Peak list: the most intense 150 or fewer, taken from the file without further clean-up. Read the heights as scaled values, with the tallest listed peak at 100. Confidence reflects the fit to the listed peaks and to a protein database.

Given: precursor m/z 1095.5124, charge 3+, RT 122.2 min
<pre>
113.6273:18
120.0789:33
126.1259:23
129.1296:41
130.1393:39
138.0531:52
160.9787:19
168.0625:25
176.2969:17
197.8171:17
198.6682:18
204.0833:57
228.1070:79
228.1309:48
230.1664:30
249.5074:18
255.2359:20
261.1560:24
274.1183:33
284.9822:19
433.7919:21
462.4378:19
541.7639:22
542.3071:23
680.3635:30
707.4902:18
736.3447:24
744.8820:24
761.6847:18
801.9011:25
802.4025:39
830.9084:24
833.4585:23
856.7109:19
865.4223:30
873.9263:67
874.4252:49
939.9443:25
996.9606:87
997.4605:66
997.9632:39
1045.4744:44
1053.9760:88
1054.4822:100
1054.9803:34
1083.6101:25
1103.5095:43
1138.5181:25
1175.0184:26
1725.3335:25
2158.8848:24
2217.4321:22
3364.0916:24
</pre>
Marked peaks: 1083.6101 b5, 542.3071 b5++, 680.3635 b7++, 744.8820 b8++, 801.9011 b9++, 873.9263 b11++, 996.9606 b13++, 1053.9760 b14++, 1103.5095 b15++, 865.4223 b11-NH3++, 1045.4744 b14-NH3++, 1175.0184 b16-NH3++, 120.0789 immonium F, 230.1664 intact tag, 126.1259 reporter ion, 129.1296 reporter ion, 130.1393 reporter ion, 802.4025 b9++ M+1, 874.4252 b11++ M+1, 997.4605 b13++ M+1, 997.9632 b13++ M+2, 1054.4822 b14++ M+1, 1054.9803 b14++ M+2
Best candidate: (tmt)-FFK(tmt)SDFEENGSMDNVC(cam)LFLNLAND (high)
PTMs: a TMT 6/10/11-plex tag on the N-terminus, a TMT 6/10/11-plex tag on K3 and carbamidomethylation on C16; Monoisotopic mass: 3283.5571 Da; Precursor mass error: -12.7 ppm; Intensity explained: 56%; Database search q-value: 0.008; Protein match: V-type proton ATPase subunit B, brain isoform (Atp6v1b2, P62814); Location: 243-266; Species: Mus musculus; Observed mass: 3283.515 Da; Peptide ends: one end was not made by the enzyme; Residues the ladder does not order: F1-D5, F6-E7, G10-S11, M12-D13, C16-D24

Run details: organism=Mus musculus. Experimental condition: run type: fraction series; material: striatum; mixed conditions: vehicle + L-dopa and sitagliptin + L-dopa; fraction: fraction 11. Digestion was done with trypsin. Which instrument and fragmentation? Orbitrap Exploris 240 and HCD.